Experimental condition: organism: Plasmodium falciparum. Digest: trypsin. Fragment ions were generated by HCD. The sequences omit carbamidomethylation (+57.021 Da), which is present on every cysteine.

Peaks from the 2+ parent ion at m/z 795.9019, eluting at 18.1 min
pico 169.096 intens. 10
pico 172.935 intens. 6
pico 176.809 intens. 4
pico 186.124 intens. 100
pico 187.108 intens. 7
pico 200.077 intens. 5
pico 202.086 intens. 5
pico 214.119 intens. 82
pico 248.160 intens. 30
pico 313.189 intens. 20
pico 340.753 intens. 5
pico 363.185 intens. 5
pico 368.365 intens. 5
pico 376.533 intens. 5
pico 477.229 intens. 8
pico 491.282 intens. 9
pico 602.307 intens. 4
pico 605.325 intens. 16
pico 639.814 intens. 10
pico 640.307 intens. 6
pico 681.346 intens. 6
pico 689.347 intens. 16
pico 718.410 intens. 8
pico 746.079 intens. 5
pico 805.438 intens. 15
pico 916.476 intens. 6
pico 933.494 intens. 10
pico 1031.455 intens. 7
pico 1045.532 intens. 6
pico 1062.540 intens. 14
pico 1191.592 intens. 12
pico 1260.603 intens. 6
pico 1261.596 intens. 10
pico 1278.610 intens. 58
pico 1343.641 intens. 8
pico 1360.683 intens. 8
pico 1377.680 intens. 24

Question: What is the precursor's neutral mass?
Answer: Neutral mass: 1589.789 Da; formula: (m/z − 1.00728) × 2.

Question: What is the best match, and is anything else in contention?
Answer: NVVSEEQSINKDTK (prob. 0.99)

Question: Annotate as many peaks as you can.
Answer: [(169.096, "VS-H2O internal"), (186.124, "a2"), (187.108, "VS internal"), (214.119, "b2"), (248.160, "y2"), (313.189, "b3"), (363.185, "y3"), (491.282, "y4"), (605.325, "y5"), (639.814, "y11 2+"), (689.347, "y12 2+"), (718.410, "y6"), (805.438, "y7"), (916.476, "y8-NH3"), (933.494, "y8"), (1045.532, "y9-NH3"), (1062.540, "y9"), (1191.592, "y10"), (1260.603, "y11-H2O"), (1261.596, "y11-NH3"), (1278.610, "y11"), (1343.641, "b12"), (1377.680, "y12")]